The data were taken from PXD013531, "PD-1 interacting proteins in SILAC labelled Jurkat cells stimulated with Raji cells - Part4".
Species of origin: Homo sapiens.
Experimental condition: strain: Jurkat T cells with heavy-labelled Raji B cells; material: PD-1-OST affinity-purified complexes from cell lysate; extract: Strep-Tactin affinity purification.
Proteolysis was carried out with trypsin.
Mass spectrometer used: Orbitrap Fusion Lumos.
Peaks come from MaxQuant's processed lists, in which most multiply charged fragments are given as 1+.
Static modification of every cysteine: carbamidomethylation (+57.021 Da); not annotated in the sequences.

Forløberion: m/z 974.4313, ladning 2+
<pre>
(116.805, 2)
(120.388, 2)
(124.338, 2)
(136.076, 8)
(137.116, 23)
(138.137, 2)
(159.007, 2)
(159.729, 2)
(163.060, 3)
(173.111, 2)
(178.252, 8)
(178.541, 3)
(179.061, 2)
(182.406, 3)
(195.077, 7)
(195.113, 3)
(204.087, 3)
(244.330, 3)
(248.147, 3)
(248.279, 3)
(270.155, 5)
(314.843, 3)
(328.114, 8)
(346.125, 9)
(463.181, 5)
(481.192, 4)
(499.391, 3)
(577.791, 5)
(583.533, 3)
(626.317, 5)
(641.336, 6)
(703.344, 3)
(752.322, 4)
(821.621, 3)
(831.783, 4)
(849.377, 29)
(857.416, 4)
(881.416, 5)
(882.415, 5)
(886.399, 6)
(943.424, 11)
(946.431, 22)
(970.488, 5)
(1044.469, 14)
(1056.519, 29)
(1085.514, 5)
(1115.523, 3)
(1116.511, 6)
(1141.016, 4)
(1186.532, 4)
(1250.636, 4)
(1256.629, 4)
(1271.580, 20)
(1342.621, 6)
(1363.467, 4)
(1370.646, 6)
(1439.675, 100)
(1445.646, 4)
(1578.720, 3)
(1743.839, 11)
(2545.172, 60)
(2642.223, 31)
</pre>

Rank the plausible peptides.
ETDYPAGEDLSESGQVDK[Label:13C(6)15N(2)] (99%)

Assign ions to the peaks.
y14+ 1439.675; y1-H2O+ 137.116; y12+ 1271.580; b3+ 346.125; b3-H2O+ 328.114; imm. Y 136.076; y13+ 1342.621; y6+ 641.336; y10+ 1085.514; y2+ 270.155; y9+ 970.488; y8+ 857.416

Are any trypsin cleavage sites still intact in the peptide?
Zero missed sites.

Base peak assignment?
m/z 1439.675: y14+, the last 14 residues (PAGEDLSESGQVDK), charge 1+.